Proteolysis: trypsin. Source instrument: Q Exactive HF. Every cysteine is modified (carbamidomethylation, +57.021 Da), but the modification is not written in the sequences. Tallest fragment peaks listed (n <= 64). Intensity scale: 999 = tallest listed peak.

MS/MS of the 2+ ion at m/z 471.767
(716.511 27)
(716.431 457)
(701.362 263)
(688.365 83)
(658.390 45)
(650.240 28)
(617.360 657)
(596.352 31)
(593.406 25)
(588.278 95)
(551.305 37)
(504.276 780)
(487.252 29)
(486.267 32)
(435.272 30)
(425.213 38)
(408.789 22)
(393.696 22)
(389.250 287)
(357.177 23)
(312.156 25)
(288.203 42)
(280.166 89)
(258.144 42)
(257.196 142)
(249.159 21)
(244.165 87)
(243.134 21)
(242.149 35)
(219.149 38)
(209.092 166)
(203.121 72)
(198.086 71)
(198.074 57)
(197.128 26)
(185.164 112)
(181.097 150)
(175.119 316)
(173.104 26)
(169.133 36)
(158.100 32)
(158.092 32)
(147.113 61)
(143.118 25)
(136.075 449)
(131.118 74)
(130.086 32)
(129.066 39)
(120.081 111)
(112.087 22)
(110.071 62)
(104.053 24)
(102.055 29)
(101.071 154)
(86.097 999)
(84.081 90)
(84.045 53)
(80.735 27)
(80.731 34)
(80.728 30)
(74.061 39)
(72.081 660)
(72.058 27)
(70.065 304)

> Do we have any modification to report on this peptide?
No reportable modification.

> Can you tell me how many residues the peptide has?
8 residues.

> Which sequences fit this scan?
EPVIDTLR
Confidence: high

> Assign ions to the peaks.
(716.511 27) [unassigned]
(716.431 457) [y6]
(701.362 263) [unassigned]
(688.365 83) [unassigned]
(658.390 45) [unassigned]
(650.240 28) [unassigned]
(617.360 657) [y5]
(596.352 31) [unassigned]
(593.406 25) [unassigned]
(588.278 95) [unassigned]
(551.305 37) [unassigned]
(504.276 780) [y4]
(487.252 29) [y4-NH3]
(486.267 32) [y4-H2O]
(435.272 30) [unassigned]
(425.213 38) [unassigned]
(408.789 22) [unassigned]
(393.696 22) [unassigned]
(389.250 287) [y3]
(357.177 23) [unassigned]
(312.156 25) [unassigned]
(288.203 42) [y2]
(280.166 89) [unassigned]
(258.144 42) [unassigned]
(257.196 142) [unassigned]
(249.159 21) [unassigned]
(244.165 87) [unassigned]
(243.134 21) [unassigned]
(242.149 35) [unassigned]
(219.149 38) [unassigned]
(209.092 166) [b2-H2O]
(203.121 72) [unassigned]
(198.086 71) [unassigned]
(198.074 57) [unassigned]
(197.128 26) [int PV]
(185.164 112) [unassigned]
(181.097 150) [unassigned]
(175.119 316) [y1]
(173.104 26) [unassigned]
(169.133 36) [int PV-CO]
(158.100 32) [unassigned]
(158.092 32) [y1-NH3]
(147.113 61) [unassigned]
(143.118 25) [unassigned]
(136.075 449) [unassigned]
(131.118 74) [unassigned]
(130.086 32) [unassigned]
(129.066 39) [unassigned]
(120.081 111) [unassigned]
(112.087 22) [imm(R-NH3)]
(110.071 62) [unassigned]
(104.053 24) [unassigned]
(102.055 29) [a1]
(101.071 154) [unassigned]
(86.097 999) [imm(L/I)]
(84.081 90) [unassigned]
(84.045 53) [imm(E-H2O)]
(80.735 27) [unassigned]
(80.731 34) [unassigned]
(80.728 30) [unassigned]
(74.061 39) [imm(T)]
(72.081 660) [imm(V)]
(72.058 27) [unassigned]
(70.065 304) [imm(P)]